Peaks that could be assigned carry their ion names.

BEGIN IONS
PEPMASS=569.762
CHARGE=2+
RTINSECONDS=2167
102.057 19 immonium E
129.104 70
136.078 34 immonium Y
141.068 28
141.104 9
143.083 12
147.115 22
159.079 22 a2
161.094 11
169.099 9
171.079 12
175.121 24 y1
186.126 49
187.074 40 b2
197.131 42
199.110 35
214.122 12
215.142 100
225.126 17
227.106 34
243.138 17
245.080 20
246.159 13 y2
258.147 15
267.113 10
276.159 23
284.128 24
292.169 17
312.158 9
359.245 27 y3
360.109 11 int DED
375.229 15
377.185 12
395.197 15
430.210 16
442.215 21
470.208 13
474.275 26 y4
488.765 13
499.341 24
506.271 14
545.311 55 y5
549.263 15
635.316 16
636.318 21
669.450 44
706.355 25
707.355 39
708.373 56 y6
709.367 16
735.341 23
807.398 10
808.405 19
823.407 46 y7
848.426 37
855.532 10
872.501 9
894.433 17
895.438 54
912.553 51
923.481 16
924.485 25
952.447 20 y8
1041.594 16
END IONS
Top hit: ADEDYADIAR
Posterior probability: 0.99
Bonds covered: 8 of 9; Measured neutral mass: 1137.509 Da; Order not fixed by the main ion series: A1-D2
Looks chimeric with: ELSTAEMVEK/2 at m/z 568.79, with y1 147.115, b2 243.138, y2 276.159, y3 375.229, y4 506.271, y5 635.316, y6 706.355, y7 807.398, y8 894.433

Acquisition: Cleaved with trypsin. Peptides were fragmented with HCD and the spectra were recorded on Q Exactive HF-X.